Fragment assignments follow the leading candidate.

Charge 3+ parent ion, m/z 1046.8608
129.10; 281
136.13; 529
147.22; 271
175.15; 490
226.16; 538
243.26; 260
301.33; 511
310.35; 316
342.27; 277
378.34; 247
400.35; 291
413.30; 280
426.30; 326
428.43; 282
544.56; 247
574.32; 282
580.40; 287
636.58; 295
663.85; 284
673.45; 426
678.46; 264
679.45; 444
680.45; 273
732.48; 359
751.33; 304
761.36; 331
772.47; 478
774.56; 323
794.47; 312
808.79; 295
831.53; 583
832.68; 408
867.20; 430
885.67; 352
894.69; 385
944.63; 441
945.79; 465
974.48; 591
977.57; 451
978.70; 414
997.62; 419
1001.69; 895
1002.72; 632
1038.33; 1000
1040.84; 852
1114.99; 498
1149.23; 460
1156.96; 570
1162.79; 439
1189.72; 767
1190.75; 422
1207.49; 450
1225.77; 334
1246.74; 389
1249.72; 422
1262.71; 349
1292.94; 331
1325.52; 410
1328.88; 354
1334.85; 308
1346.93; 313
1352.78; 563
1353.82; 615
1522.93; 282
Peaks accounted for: 147.22 is y(1) +K | 732.48 is y(6) | 831.53 is y(7) +V | 944.63 is y(8) +I | 1001.69 is y(9) +G | 1189.72 is y(11) +TS | 1352.78 is y(12) +Y | 1522.93 is y(14) +AV | 243.26 is b(2) +IE | 574.32 is b(5) +ESD | 673.45 is b(6) +V | 772.47 is b(7) +V | 974.48 is b(9) +SD | 544.56 is b(10)^2 +L | 808.79 is b(16)^2 | 129.10 is y(1)-18 | 1040.84 is precursor-18^3 | 136.13 is Y immonium | 1002.72 is y(9) iso1 | 1190.75 is y(11) iso1
Candidate: IEESDVVSDLSSIGNAAVYTSGIVETQNLK, high, 90%
PTMs: none
Elemental formula: C134H220N34O52
Bonds covered: 14 of 29
Protein match: Protein IQ-DOMAIN 30 (IQD30, Q501D2)
Residues: 41-70
Stretches of unproven order: I1-E2, E3-D5, S8-D9, S11-A16, A17-V18, T20-S21, E25-L29

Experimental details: The sample was sourced from Arabidopsis thaliana. Anti-GFP or anti-MYC trap immunoprecipitation from 10-day-old seedlings in modified RIPA buffer; single SDS-PAGE gel slice, in-gel trypsin/LysC digestion; nanoLC C18 100-min gradient on Orbitrap Fusion, HCD MS/MS in ion trap. Proteolysis was carried out with trypsin. Which instrument? Orbitrap Fusion. Fragments were measured at unit resolution, so match them within 0.5 m/z.